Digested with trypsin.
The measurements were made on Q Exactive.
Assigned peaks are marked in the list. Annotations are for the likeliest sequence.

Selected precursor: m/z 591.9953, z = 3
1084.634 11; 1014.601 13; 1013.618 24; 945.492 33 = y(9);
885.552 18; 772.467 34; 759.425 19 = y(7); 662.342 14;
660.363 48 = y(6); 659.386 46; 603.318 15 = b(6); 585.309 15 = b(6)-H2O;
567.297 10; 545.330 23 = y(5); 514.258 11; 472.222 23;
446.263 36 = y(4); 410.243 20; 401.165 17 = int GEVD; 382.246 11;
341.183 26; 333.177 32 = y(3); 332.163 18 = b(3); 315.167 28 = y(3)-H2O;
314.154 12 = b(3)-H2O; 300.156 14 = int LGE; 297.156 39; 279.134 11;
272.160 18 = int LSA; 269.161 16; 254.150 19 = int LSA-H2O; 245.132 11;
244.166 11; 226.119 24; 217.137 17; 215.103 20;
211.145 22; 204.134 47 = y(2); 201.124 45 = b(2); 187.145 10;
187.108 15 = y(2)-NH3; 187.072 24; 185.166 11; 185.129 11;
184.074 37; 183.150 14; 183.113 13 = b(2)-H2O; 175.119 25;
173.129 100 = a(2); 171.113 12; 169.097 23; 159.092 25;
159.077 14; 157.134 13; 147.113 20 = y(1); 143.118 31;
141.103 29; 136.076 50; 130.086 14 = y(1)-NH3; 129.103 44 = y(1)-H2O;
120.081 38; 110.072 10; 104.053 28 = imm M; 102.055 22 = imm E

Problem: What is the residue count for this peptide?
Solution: It contains 17 residues.

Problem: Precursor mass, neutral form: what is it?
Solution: 1772.964 Da, obtained as 3 × (m/z − 1.00728).

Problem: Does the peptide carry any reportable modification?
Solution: No modification to report.

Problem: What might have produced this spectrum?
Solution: SLMLSAILGEVDVLEGK, 0.99